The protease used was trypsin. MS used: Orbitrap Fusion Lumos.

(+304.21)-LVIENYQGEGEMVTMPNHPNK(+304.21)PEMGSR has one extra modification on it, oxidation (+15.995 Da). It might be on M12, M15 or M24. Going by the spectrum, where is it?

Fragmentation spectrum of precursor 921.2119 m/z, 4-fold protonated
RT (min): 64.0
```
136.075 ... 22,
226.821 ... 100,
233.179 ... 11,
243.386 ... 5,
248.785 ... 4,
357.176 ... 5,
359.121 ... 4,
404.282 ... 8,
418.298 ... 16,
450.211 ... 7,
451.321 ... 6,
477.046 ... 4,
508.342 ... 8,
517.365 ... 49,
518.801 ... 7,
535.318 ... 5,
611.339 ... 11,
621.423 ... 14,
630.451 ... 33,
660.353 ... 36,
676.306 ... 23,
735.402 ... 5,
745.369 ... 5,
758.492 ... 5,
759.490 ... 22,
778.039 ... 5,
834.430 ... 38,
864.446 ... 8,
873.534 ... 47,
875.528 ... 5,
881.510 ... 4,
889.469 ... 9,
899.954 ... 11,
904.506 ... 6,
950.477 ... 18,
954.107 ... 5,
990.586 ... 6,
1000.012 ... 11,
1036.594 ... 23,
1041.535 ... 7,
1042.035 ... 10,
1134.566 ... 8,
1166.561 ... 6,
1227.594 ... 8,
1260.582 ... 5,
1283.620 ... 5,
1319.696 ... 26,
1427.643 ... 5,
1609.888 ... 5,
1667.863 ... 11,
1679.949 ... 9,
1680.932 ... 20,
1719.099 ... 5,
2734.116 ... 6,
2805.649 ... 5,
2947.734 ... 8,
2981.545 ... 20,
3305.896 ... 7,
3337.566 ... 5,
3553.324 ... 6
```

The modification lies on M12, hence (+304.21)-LVIENYQGEGEM(+15.99)VTMPNHPNK(+304.21)PEMGSR. M12, not M15, is consistent with y13(2+) at 899.954, y14(2+) at 950.477 and y15(2+) at 1000.012. M12 accounts for y9(2+) at 660.353, y12(2+) at 834.430 and y9 at 1319.696, which M24 cannot do.

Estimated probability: 0.99
Fragment matches:
136.075 → Imm-Y
357.176 → internal-IEN
418.298 → b1
450.211 → y4
517.365 → b2
630.451 → b3
660.353 → y9(2+)
676.306 → y6
759.490 → b4
778.039 → y18(3+)
834.430 → y12(2+)
873.534 → b5
899.954 → y13(2+)
950.477 → y14(2+)
1000.012 → y15(2+)
1036.594 → b6
1134.566 → y18-CH4SO(2+)
1166.561 → y18(2+)
1319.696 → y9
1667.863 → y12